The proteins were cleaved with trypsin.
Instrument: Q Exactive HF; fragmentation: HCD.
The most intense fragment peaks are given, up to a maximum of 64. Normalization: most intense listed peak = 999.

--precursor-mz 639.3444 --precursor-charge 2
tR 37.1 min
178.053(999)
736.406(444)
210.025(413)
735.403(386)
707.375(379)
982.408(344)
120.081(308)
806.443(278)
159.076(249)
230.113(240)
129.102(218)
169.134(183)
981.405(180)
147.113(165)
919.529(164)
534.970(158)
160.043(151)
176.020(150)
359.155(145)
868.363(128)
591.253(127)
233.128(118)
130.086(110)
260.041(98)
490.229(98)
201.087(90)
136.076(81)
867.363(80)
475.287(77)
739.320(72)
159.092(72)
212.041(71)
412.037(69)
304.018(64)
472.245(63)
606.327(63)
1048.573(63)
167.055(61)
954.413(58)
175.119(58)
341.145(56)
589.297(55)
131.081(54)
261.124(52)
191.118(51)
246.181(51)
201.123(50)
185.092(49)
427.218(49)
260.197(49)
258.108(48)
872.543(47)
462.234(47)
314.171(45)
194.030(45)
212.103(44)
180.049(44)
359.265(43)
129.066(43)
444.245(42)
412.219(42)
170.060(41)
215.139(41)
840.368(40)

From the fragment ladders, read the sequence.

The precursor m/z of 639.3444 at charge 2+ translates to a neutral mass of 1276.674 Da.

y ladder (C-terminus first), start = water + proton (19.018):
y1 147.113: +128.095 = K
y2 260.197: +113.084 = L/I
y3 359.265: +99.068 = V
y? 606.327: +247.062 = possibly C(+57.02) + S
y? 707.375: +101.048 = T
y? 806.443: +99.068 = V
y? 919.529: +113.086 = L/I
y? 1048.573: +129.044 = E
End of the y ladder to MH+: 229.11 = possibly Q + T

b ions: N-terminus first, starting mass one proton (1.007):
b2 159.076: +158.069 = possibly A + S, or G + T
b3 230.113: +71.037 = A
b4 359.155: +129.042 = E
b5 472.245: +113.090 = L/I

Partial sequence: [158.069]AELVT[247.062]VLK. I and L are not distinguished.

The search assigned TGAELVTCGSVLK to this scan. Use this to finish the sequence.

TG accounts for the 158.069 gap (calc. 158.069).
CGS accounts for the 247.062 gap (calc. 247.063).
Calculated mass 1276.670 Da; observed 1276.674 Da.

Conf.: almost certain, 99%
Peak labels:
ion	m/z
y1-H2O	129.102
y1-NH3	130.086
a2	131.081
y1	147.113
b2	159.076
b3-H2O	212.103
b3	230.113
internal GAE	258.108
y2	260.197
internal AEL	314.171
b4-H2O	341.145
b4	359.155
y3	359.265
a5	444.245
b5	472.245
y6-NH3	589.297
y6	606.327
y7	707.375
y8	806.443
y9	919.529
y10	1048.573